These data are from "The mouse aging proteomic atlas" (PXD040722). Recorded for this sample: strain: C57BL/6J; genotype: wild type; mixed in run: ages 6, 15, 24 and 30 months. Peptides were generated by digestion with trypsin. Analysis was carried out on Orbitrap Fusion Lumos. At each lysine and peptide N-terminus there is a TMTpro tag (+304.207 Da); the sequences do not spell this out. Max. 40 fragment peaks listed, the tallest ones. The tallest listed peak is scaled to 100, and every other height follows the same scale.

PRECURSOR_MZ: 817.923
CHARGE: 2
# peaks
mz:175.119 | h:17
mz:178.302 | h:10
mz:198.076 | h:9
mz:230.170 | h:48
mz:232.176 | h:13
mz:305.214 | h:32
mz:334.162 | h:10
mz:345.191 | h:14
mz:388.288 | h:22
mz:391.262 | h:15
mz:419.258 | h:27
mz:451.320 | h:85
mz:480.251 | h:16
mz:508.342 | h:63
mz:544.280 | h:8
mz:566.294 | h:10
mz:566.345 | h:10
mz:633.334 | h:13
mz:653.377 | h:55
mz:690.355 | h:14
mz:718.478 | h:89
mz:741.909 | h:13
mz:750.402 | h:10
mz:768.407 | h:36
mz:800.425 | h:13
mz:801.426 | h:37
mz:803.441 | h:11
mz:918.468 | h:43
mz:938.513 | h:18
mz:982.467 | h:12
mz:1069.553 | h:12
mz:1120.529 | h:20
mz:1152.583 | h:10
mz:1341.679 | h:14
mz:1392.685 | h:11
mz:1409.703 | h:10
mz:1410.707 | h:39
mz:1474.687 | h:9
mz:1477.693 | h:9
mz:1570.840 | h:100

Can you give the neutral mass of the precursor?
(m/z − 1.00728) × 2 = 1633.831 Da.

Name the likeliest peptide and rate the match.
NM[Oxidation]MGLDSDK (prob. 99%)

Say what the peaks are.
451.32 -> y(1)+; 653.38 -> y(3)+; 918.47 -> b(6)-CH4SO+; 768.41 -> y(4)+; 305.21 -> tag ion; 419.26 -> b(1)+; 1120.53 -> b(8)-CH4SO+; 938.51 -> y(6)+; 391.26 -> a(1)+; 690.36 -> b(4)-CH4SO+; 633.33 -> b(3)-CH4SO+; 1069.55 -> y(7)+; 982.47 -> b(6)+; 803.44 -> b(5)-CH4SO+; 566.35 -> y(2)+; 750.40 -> y(4)-H2O+; 566.29 -> b(2)+; 1152.58 -> y(8)-CH4SO+